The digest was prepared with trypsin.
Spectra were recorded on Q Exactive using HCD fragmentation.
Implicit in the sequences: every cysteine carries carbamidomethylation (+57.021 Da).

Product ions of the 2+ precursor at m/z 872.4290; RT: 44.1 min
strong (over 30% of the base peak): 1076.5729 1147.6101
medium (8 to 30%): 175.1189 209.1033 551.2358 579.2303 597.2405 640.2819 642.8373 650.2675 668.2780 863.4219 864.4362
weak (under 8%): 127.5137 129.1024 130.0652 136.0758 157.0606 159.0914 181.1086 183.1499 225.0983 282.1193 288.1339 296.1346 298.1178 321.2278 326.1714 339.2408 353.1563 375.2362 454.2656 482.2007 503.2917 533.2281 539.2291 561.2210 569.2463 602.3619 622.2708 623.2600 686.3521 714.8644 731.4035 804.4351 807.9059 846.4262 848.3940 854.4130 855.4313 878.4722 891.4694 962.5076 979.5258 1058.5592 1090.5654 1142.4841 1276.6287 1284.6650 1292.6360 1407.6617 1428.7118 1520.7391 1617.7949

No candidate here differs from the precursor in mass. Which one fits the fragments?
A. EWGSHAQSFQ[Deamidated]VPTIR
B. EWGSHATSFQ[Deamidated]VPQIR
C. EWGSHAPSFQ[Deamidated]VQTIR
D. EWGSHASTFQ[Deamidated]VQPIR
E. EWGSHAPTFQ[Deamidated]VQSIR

E (EWGSHAPTFQ[Deamidated]VQSIR). b and y ions matched: 11 for A, 11 for B, 12 for C, 11 for D and 18 for E.

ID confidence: firm
Peak labels: 159.0914 [immonium W], 175.1189 [y1], 181.1086 [HA-CO internal], 209.1033 [HA internal], 225.0983 [SH internal], 282.1193 [GSH internal], 288.1339 [a2], 296.1346 [SHA internal], 298.1178 [b2-H2O], 353.1563 [GSHA internal], 375.2362 [y3], 503.2917 [y4], 569.2463 [a5], 579.2303 [b5-H2O], 597.2405 [b5], 602.3619 [y5], 640.2819 [a6], 642.8373 [y11++], 650.2675 [b6-H2O], 668.2780 [b6], 686.3521 [y12++], 714.8644 [y13++], 731.4035 [y6], 807.9059 [y14++], 863.4219 [precursor-H2O++], 878.4722 [y7], 979.5258 [y8], 1058.5592 [y9-H2O], 1076.5729 [y9], 1142.4841 [b10], 1147.6101 [y10], 1284.6650 [y11], 1428.7118 [y13]